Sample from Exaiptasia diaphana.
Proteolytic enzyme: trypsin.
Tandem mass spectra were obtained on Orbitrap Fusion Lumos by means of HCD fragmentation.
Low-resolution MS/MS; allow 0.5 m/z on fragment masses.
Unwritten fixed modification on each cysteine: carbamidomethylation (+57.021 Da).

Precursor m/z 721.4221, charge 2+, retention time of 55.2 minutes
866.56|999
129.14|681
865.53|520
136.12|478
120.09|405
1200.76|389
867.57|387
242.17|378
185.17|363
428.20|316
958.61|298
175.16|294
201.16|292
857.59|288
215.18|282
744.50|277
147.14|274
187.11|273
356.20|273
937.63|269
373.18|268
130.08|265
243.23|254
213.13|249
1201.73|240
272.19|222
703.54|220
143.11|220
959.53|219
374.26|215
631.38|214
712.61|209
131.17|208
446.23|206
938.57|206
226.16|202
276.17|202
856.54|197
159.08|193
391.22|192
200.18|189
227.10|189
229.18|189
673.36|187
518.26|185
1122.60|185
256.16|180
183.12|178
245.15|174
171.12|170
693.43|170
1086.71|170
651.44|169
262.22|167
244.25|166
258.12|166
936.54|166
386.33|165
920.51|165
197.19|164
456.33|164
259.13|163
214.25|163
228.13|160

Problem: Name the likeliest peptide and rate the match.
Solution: LQNQTLLLEITR [99%]

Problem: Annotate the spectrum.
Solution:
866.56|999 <n/a>
129.14|681 <n/a>
865.53|520 <n/a>
136.12|478 <n/a>
120.09|405 <n/a>
1200.76|389 <y10>
867.57|387 <n/a>
242.17|378 <b2>
185.17|363 <n/a>
428.20|316 <n/a>
958.61|298 <y8>
175.16|294 <y1>
201.16|292 <n/a>
857.59|288 <y7>
215.18|282 <n/a>
744.50|277 <y6>
147.14|274 <n/a>
187.11|273 <n/a>
356.20|273 <b3>
937.63|269 <n/a>
373.18|268 <n/a>
130.08|265 <n/a>
243.23|254 <n/a>
213.13|249 <n/a>
1201.73|240 <y10 iso1>
272.19|222 <n/a>
703.54|220 <n/a>
143.11|220 <n/a>
959.53|219 <y8 iso1>
374.26|215 <n/a>
631.38|214 <y5>
712.61|209 <p-H2O 2+>
131.17|208 <n/a>
446.23|206 <n/a>
938.57|206 <n/a>
226.16|202 <n/a>
276.17|202 <y2>
856.54|197 <n/a>
159.08|193 <n/a>
391.22|192 <n/a>
200.18|189 <n/a>
227.10|189 <n/a>
229.18|189 <n/a>
673.36|187 <n/a>
518.26|185 <y4>
1122.60|185 <n/a>
256.16|180 <n/a>
183.12|178 <n/a>
245.15|174 <n/a>
171.12|170 <n/a>
693.43|170 <n/a>
1086.71|170 <y9>
651.44|169 <n/a>
262.22|167 <n/a>
244.25|166 <n/a>
258.12|166 <n/a>
936.54|166 <n/a>
386.33|165 <n/a>
920.51|165 <n/a>
197.19|164 <n/a>
456.33|164 <a4>
259.13|163 <n/a>
214.25|163 <n/a>
228.13|160 <n/a>